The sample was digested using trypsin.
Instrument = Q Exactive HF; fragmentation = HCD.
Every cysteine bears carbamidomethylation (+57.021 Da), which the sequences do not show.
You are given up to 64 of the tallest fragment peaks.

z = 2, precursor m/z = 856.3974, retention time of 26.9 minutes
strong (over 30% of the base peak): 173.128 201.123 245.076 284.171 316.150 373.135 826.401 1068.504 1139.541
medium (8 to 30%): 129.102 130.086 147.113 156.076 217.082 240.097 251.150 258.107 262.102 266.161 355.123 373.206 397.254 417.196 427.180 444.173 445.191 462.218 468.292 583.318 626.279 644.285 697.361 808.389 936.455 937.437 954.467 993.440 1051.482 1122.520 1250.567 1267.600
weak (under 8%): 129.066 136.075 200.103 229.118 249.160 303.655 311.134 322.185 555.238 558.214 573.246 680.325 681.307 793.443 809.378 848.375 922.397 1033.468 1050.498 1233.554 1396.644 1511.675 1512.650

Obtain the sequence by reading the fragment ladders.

Taking the precursor at m/z 856.3974 with its charge of 2+, we get a neutral mass of 1710.780 Da.

y series, read from the C-terminus, starting from water plus a proton (19.018):
y1 147.113: +128.095 = K
y2 284.171: +137.058 = H
y3 397.254: +113.083 = L/I
y4 468.292: +71.038 = A
y5 583.318: +115.026 = D
y6 697.361: +114.043 = N
y7 826.401: +129.040 = E
y8 954.467: +128.066 = Q
y9 1068.504: +114.037 = N
y10 1139.541: +71.037 = A
y11 1267.600: +128.059 = Q
y12 1396.644: +129.044 = E
y13 1511.675: +115.031 = D
MH+ - last y ion: 200.11 = perhaps L/I + S, or T + V (order unknown)

Reading the b ions from the N-terminus, with a proton (1.007) as the start:
b2 201.123: +200.116 = perhaps L/I + S, or T + V (order unknown)
b3 316.150: +115.027 = D
b4 445.191: +129.041 = E
b5 573.246: +128.055 = Q
b6 644.285: +71.039 = A

Reading, N- to C-terminus: <200.116>DEQANQENDALHK (unresolved stretches are given as masses). I and L are not distinguished.

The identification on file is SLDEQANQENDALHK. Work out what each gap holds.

200.116 = SL (calculated 200.116)
Peptide mass: 1710.781 Da (calculated).

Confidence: 0.99
What each peak is: y1-H2O (129.102); y1-NH3 (130.086); y1 (147.113); a2 (173.128); internal QA (200.103); b2 (201.123); internal DE-CO (217.082); internal LD (229.118); internal EQ-H2O (240.097); internal DE (245.076); internal LH (251.150); internal EQ (258.107); y2-H2O (266.161); y2 (284.171); b3 (316.150); internal ALH (322.185); internal DEQ-H2O (355.123); internal DEQ (373.135); y3 (397.254); a4 (417.196); b4-H2O (427.180); internal DEQA (444.173); b4 (445.191); y4 (468.292); b5-H2O (555.238); b5 (573.246); y5 (583.318); b6-H2O (626.279); b6 (644.285); y6 (697.361); y7-H2O (808.389); y7-NH3 (809.378); y7 (826.401); y8-H2O (936.455); y8-NH3 (937.437); y8 (954.467); y9-H2O (1050.498); y9-NH3 (1051.482); y9 (1068.504); y10-NH3 (1122.520); y10 (1139.541); y11-NH3 (1250.567); y11 (1267.600); y12 (1396.644); y13 (1511.675)